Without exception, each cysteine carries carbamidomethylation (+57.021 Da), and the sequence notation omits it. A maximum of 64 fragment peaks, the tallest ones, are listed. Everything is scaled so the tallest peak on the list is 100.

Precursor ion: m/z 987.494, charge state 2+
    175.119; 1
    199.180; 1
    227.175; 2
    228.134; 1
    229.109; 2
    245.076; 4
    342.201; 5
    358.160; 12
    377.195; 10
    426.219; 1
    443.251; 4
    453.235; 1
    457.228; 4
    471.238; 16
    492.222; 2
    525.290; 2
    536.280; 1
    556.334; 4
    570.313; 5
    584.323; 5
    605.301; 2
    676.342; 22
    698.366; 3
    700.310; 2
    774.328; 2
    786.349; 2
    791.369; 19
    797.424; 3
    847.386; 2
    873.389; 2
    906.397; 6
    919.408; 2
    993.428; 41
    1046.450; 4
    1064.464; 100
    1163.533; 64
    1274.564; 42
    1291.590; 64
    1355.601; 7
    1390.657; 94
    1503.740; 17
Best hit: ILDEIVQVASDDAIDMAR
Confidence: almost certain
PTMs: none; Elemental formula: C83H140N22O31S; Calculated mass: 1972.9776 Da; Matched intensity: 94%; Cleavages seen: 15 of 17; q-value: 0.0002; Stretches of unproven order: M16-A17
Explained peaks: y1 = 175.12, a2 = 199.18, b2 = 227.18, internal-VQ = 228.13, internal-DE = 245.08, b3 = 342.20, internal-LDE = 358.16, y3 = 377.20, a4 = 443.25, b4-H2O = 453.24, internal-DEIV = 457.23, b4 = 471.24, y4 = 492.22, a5 = 556.33, b5 = 584.32, y5 = 605.30, y6 = 676.34, y7 = 791.37, y8 = 906.40, y9 = 993.43, y10-H2O = 1046.45, y10 = 1064.46, y11 = 1163.53, y12-NH3 = 1274.56, y12 = 1291.59, y13 = 1390.66, y14 = 1503.74

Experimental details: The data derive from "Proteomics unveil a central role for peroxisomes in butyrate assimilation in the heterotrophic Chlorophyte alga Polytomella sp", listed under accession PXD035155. Derived from Polytomella sp. SAG 198.80. The protein sample was treated with trypsin for digestion. The instrument in this experiment was Q Exactive HF.